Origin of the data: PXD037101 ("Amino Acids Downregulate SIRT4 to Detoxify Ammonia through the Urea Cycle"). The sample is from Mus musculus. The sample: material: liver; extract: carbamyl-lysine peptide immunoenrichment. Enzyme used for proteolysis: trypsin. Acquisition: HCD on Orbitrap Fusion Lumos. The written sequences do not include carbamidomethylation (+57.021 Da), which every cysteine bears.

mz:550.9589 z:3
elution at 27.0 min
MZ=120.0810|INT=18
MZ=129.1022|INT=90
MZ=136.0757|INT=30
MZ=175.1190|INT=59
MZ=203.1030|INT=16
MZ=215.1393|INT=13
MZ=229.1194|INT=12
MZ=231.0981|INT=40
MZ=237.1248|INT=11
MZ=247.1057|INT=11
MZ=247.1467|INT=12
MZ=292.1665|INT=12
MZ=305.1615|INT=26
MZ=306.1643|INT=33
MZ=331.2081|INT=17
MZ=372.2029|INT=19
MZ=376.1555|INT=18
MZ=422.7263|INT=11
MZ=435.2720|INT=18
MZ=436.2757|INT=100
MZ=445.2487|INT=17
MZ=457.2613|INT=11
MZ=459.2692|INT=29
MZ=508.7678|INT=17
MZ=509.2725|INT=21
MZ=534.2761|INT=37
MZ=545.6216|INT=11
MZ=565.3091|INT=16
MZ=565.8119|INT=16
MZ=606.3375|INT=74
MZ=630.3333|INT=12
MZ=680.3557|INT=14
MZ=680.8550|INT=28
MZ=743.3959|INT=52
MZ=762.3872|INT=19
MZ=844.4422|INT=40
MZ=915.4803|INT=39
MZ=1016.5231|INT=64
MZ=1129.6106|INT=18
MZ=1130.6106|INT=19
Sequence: KYTEITATHFQGVR 0.99
PTMs: none; Formula: C74H115N21O22; Calculated mass: 1649.8526 Da; Error: +1.4 ppm; Intensity explained: 58%; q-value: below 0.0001; Protein: Glycogen debranching enzyme (Agl, F8VPN4); Protein's organism: Mus musculus; Neutral mass: 1649.855 Da; Order taken from the database: K1-Y2, T3-E4, G12-V13
Peak annotations:
MZ=120.0810|INT=18 <imm F>
MZ=129.1022|INT=90 <unassigned>
MZ=136.0757|INT=30 <imm Y>
MZ=175.1190|INT=59 <y1>
MZ=203.1030|INT=16 <internal TE-CO>
MZ=215.1393|INT=13 <internal IT>
MZ=229.1194|INT=12 <unassigned>
MZ=231.0981|INT=40 <internal TE>
MZ=237.1248|INT=11 <unassigned>
MZ=247.1057|INT=11 <unassigned>
MZ=247.1467|INT=12 <unassigned>
MZ=292.1665|INT=12 <b2>
MZ=305.1615|INT=26 <unassigned>
MZ=306.1643|INT=33 <unassigned>
MZ=331.2081|INT=17 <y3>
MZ=372.2029|INT=19 <y6²⁺>
MZ=376.1555|INT=18 <unassigned>
MZ=422.7263|INT=11 <y7²⁺>
MZ=435.2720|INT=18 <unassigned>
MZ=436.2757|INT=100 <unassigned>
MZ=445.2487|INT=17 <unassigned>
MZ=457.2613|INT=11 <unassigned>
MZ=459.2692|INT=29 <y4>
MZ=508.7678|INT=17 <y9²⁺>
MZ=509.2725|INT=21 <y9²⁺+i>
MZ=534.2761|INT=37 <unassigned>
MZ=545.6216|INT=11 <unassigned>
MZ=565.3091|INT=16 <y10²⁺>
MZ=565.8119|INT=16 <y10²⁺+i>
MZ=606.3375|INT=74 <y5>
MZ=630.3333|INT=12 <unassigned>
MZ=680.3557|INT=14 <y12²⁺>
MZ=680.8550|INT=28 <unassigned>
MZ=743.3959|INT=52 <y6>
MZ=762.3872|INT=19 <unassigned>
MZ=844.4422|INT=40 <y7>
MZ=915.4803|INT=39 <y8>
MZ=1016.5231|INT=64 <y9>
MZ=1129.6106|INT=18 <y10>
MZ=1130.6106|INT=19 <y10+i>